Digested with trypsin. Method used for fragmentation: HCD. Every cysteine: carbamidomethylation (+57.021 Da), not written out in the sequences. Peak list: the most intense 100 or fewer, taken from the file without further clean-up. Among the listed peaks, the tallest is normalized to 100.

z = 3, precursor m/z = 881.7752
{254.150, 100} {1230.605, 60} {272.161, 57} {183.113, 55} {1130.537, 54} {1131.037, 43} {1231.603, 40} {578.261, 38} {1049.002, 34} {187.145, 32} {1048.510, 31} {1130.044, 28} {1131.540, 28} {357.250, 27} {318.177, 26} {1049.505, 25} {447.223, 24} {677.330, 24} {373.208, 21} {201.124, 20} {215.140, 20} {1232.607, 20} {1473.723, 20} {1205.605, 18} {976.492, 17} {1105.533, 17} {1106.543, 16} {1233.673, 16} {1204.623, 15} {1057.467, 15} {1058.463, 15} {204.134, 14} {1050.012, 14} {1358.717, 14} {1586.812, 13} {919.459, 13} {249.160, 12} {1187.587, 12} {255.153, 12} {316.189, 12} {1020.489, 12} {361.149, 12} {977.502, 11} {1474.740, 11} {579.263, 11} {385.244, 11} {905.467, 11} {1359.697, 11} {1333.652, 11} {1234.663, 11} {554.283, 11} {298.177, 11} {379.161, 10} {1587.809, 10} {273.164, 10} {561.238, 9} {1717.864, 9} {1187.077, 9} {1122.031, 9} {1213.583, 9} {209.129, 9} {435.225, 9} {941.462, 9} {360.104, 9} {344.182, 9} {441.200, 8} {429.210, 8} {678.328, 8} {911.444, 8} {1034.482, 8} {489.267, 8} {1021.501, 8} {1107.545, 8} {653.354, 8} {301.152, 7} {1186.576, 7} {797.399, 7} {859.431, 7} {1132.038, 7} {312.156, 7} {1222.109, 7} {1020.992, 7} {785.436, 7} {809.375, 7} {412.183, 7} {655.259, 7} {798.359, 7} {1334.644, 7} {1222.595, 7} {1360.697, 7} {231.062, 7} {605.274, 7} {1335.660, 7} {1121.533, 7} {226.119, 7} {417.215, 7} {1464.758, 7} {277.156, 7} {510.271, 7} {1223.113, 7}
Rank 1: LSAIYGGTYMLDKPVDEIVMENGK - secure, 99%
Formula: C117H187N27O38S2
Theoretical neutral mass: 2642.2972 Da
Precursor mass error: +2.5 ppm
Share of listed intensity explained: 63%
Cleavages seen: 16 of 23
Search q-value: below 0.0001
Fragment ions: {"204.134": "y2+", "318.177": "y3+", "447.223": "y4+", "578.261": "y5+", "677.330": "y6+", "919.459": "y8+", "1034.482": "y9+", "1230.605": "y11+", "1358.717": "y12+", "1473.723": "y13+", "1586.812": "y14+", "1717.864": "y15+", "859.431": "y15++", "1048.510": "y19++", "1130.044": "y20++", "1186.576": "y21++", "1222.109": "y22++", "201.124": "b2+", "272.161": "b3+", "385.244": "b4+", "301.152": "y3-NH3+", "429.210": "y4-H2O+", "561.238": "y5-NH3+", "1213.583": "y11-NH3+", "1121.533": "y20-NH3++", "183.113": "b2-H2O+", "254.150": "b3-H2O+", "357.250": "a4+", "249.160": "internal IY-CO", "277.156": "internal IY", "312.156": "internal PVD", "379.161": "internal YGGT", "435.225": "internal SAIY", "441.200": "internal PVDE", "554.283": "internal PVDEI", "653.354": "internal PVDEIV", "255.153": "b3-H2O+ M+1", "273.164": "b3+ M+1", "579.263": "y5+ M+1", "678.328": "y6+ M+1", "1122.031": "y20-NH3++ M+1", "1130.537": "y20++ M+1", "1131.037": "y20++ M+2", "1131.540": "y20++ M+3", "1187.077": "y21++ M+1", "1187.587": "y21++ M+2", "1231.603": "y11+ M+1", "1232.607": "y11+ M+2", "1587.809": "y14+ M+1"}
Probably mixed in: SQMHQSVITGTFENGLMGIEIPEK, charge 3, m/z 882.77; its peaks: y3+ 373.208, y7+ 785.436, b7+ 798.359, b8+ 911.444